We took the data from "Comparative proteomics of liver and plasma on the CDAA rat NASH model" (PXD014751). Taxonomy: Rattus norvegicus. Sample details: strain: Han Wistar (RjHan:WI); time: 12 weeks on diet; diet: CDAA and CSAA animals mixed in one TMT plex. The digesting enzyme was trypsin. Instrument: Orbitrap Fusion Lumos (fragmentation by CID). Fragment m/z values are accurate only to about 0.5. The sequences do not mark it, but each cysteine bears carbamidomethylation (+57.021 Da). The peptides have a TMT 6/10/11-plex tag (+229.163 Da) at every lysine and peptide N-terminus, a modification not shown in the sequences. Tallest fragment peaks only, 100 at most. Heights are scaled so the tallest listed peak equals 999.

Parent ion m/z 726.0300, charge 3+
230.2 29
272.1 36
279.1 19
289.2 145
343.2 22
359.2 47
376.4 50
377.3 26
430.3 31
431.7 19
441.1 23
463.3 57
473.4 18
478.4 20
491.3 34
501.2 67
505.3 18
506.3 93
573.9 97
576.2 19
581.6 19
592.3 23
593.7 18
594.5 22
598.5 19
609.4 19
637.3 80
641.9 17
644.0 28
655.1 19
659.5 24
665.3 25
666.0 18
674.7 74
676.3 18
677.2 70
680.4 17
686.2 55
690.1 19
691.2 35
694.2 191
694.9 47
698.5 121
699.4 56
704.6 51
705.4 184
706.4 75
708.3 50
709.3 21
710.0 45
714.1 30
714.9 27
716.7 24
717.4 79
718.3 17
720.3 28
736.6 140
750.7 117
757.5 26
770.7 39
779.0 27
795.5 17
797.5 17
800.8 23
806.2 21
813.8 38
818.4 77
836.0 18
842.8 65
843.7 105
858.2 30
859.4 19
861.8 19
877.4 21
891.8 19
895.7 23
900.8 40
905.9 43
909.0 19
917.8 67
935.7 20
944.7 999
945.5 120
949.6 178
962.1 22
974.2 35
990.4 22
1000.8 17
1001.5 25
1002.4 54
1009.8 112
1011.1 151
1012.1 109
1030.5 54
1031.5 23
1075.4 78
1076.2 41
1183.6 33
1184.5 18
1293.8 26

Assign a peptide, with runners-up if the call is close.
FQAEIPDRLAEGESDNR - secure

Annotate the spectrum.
272.1 [y2-NH3], 289.2 [y2], 491.3 [y4], 573.9 [y10++], 705.4 [b4], 706.4 [b4 isotope], 736.6 [y13++], 750.7 [b11++], 779.0 [b12++], 806.2 [y7], 818.4 [b5], 843.7 [b13++], 877.4 [y8], 944.7 [b15++], 990.4 [y9], 1001.5 [b16++], 1030.5 [b7], 1031.5 [b7 isotope]

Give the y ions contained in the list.
y2, y4, y7, y8, y9, y10 and y13.